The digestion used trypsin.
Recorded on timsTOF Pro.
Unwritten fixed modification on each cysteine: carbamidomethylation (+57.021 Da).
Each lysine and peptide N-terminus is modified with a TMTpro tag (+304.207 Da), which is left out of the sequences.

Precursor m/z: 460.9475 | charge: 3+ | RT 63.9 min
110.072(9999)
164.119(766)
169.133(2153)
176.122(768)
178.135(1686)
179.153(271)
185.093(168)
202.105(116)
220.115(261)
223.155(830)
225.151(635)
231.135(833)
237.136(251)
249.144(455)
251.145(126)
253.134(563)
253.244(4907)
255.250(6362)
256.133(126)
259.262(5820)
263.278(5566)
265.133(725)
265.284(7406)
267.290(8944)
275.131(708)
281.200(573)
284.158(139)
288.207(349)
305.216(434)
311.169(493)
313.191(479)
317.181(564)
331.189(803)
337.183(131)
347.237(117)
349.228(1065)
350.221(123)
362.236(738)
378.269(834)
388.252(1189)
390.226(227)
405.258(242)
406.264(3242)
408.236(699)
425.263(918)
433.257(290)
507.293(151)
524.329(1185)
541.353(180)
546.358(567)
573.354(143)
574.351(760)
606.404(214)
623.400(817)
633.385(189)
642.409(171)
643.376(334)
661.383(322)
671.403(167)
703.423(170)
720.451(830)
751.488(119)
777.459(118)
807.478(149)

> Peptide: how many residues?
10 amino acid residues.

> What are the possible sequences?
TPASPVVHIR (very high, 99%)

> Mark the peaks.
288.207 → y2
425.263 → y3
524.329 → y4
623.400 → y5
720.451 → y6
807.478 → y7
406.264 → b1
574.351 → b3
661.383 → b4
408.236 → y3-NH3
703.423 → y6-NH3
643.376 → b4-H2O
378.269 → a1
546.358 → a3
633.385 → a4
284.158 → int SPV
350.221 → int VHI
433.257 → int PVVH
110.072 → immonium H
305.216 → cleaved tag

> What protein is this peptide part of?
Heterogeneous nuclear ribonucleoprotein L (Hnrnpl, A0A8C2L885), residues 96 to 105; number of other genes with the same peptide: 1.

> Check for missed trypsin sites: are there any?
The peptide contains none.